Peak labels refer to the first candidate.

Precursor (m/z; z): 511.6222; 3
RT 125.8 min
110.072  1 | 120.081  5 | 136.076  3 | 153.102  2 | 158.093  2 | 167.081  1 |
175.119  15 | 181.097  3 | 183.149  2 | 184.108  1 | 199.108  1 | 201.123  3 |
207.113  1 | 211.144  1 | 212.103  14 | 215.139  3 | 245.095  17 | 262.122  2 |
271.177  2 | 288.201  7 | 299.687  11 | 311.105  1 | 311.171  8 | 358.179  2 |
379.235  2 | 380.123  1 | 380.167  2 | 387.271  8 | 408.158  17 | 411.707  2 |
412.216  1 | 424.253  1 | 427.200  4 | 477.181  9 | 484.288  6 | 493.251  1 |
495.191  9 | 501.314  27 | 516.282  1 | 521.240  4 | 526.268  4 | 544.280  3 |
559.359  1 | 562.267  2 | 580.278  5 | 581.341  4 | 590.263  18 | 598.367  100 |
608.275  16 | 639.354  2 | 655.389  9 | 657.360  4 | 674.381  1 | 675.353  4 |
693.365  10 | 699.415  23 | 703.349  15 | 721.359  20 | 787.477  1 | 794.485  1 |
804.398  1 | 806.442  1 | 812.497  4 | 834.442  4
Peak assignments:
175.119: y1
288.201: y2
387.271: y3
501.314: y4
598.367: y5
299.687: y5²⁺
699.415: y6
812.497: y7
211.144: b2
358.179: b3
521.240: b4
608.275: b5
721.359: b6
834.442: b7
158.093: y1-NH3
271.177: y2-NH3
484.288: y4-NH3
581.341: y5-NH3
794.485: y7-H2O
544.280: b5-CH4SO
590.263: b5-H2O
657.360: b6-CH4SO
703.349: b6-H2O
183.149: a2
493.251: a4
580.278: a5
693.365: a6
806.442: a7
181.097: internal TP-H2O
184.108: internal PN-CO
199.108: internal TP
201.123: internal SI
212.103: internal PN
215.139: internal IT
245.095: internal PM(ox)
311.105: internal M(ox)Y
311.171: internal PNV
408.158: internal PM(ox)Y
412.216: internal TPNV
424.253: internal PNVL
495.191: internal PM(ox)YS
136.076: imm Y
Rank 1: IPM(ox)YSIITPNVLR
Estimated confidence: 99%
Modifications: oxidation on M3
Formula: C70H117N17O19S
Calculated mass: 1531.8432 Da
Error: +1.0 ppm
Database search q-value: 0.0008
Termini: one end was not made by the enzyme

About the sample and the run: Digestion: trypsin. The instrument used was Q Exactive Plus.